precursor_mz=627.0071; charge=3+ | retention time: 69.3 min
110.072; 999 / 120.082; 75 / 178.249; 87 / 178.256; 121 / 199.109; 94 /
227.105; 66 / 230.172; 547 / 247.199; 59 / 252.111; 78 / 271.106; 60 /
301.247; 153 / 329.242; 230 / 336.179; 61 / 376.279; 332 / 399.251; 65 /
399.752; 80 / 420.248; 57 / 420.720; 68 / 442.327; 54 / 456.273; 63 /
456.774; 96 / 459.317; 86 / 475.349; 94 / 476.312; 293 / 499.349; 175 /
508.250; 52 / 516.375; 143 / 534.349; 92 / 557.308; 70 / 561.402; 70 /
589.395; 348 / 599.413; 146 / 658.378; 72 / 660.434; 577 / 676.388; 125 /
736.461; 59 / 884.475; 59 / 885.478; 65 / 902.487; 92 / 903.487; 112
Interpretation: (+229.16)-W(+3.99)HNTNEQFNVK(+229.16)
How sure: 90%
Precursor mass error: +10.9 ppm
Matched intensity: 44%
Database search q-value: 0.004
Protein: SnoaL-like domain-containing protein (Dhaf_1132, B8FZW8)
Organism: Desulfitobacterium hafniense
Residues the ladder does not order: T4-E6
Labelled peaks: 110.072: immonium H, 120.082: immonium F, 230.172: cleaved tag, 336.179: b3++, 376.279: y1+, 420.248: b1+, 475.349: y2+, 508.250: b6++, 557.308: b2+, 589.395: y3+, 736.461: y4+

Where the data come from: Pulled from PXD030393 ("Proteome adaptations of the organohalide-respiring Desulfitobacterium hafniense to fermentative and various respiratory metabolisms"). Biological source: Desulfitobacterium hafniense DCB-2. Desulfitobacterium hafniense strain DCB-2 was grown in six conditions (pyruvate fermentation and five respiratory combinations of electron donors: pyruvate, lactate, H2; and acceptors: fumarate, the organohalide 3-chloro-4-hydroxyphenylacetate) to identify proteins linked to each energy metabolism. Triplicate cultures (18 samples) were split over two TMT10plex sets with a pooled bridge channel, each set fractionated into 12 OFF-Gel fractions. Digestion enzyme: trypsin. Measured on Orbitrap Fusion Lumos (HCD).